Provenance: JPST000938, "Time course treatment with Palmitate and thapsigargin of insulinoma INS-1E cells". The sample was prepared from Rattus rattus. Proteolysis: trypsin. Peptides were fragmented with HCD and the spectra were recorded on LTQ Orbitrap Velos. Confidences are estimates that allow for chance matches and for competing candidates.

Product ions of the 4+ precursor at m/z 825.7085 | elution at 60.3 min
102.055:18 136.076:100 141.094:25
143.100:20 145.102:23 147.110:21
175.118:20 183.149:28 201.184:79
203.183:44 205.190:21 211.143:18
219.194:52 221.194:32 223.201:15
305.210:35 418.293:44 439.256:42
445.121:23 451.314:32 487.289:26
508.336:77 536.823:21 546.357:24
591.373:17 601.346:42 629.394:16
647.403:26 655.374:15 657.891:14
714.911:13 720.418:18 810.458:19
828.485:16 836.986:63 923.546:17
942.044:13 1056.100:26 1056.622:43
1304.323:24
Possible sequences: {"[+304.2054]-IQTYLESTK[+304.2054]PIIDLYEEM[+15.9949]GK[+304.2054]": "99%"}
Molecular formula: C128[13C]21H243N32[15N]3O45S; Theoretical neutral mass: 3298.8139 Da; Error: -2.7 ppm; Share of listed intensity explained: 50%; Backbone bonds with an ion: 11 of 19; Neutral mass: 3298.805 Da
Interpreted peaks: immonium E (102.055), immonium Y (136.076), whole tag (305.210), b1 (418.293), internal PIID (439.256), y1 (451.314), y2 (508.336), b2 (546.357), y3-CH4SO (591.373), b3-H2O (629.394), b3 (647.403), y3 (655.374), y4-CH4SO (720.418), b4 (810.458), b9-NH3^2+ (828.485), b9^2+ (836.986), b5 (923.546), b11^2+ (942.044), b13^2+ (1056.100)